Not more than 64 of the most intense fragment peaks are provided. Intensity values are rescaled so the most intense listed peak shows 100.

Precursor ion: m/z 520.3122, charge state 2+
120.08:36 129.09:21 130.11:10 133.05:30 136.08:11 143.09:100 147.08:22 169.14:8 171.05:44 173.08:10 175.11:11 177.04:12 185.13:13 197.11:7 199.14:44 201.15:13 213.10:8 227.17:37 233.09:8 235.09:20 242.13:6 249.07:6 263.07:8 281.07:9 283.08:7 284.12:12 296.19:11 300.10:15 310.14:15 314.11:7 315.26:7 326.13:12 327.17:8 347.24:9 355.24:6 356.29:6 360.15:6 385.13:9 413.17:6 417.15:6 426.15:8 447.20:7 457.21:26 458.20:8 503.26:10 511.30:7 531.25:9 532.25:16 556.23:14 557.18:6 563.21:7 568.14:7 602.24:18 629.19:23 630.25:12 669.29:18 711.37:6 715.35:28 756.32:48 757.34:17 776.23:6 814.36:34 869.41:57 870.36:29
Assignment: AVLSLVFYK
Reliability: 99%
Runners-up: n/a
Chemical formula: C52H82N10O12
Monoisotopic mass: 1038.6114 Da
Matched intensity: 47%
Bonds covered: 7 of 8
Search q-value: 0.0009
What each peak is:
120.08: imm. F
129.09: y_1-H2O
136.08: imm. Y
143.09: a_2
147.08: y_1
171.05: b_2
284.12: b_3
310.14: y_2
426.15: y_7-H2O++
457.21: y_3
458.20: y_3 isotope
511.30: parent-H2O++
556.23: y_4
557.18: y_4 isotope
669.29: y_5
756.32: y_6
757.34: y_6 isotope
869.41: y_7
870.36: y_7 isotope

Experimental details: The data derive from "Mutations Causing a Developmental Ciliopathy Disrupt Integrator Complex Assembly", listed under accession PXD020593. The study covers Drosophila melanogaster and Homo sapiens. Sample details: strain: S2. Protease: trypsin. Mass spectrometer used: Orbitrap Fusion. Expect fragment mass errors of up to 0.5 m/z.